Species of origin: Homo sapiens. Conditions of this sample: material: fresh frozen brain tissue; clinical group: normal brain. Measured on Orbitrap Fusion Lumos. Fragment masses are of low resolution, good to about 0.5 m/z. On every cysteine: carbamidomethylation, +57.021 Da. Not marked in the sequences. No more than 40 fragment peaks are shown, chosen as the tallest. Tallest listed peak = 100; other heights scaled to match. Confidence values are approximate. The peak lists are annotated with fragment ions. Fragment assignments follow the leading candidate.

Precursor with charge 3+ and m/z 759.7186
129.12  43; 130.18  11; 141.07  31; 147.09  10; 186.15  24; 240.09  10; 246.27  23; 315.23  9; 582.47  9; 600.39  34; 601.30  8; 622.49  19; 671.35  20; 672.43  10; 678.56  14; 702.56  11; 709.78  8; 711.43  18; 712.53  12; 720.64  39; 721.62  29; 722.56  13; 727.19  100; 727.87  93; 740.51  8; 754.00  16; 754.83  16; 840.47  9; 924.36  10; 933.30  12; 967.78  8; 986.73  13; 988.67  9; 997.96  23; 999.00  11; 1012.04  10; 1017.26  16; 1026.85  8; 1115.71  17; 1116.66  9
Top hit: no peptide assigned
Neutral mass: 2276.134 Da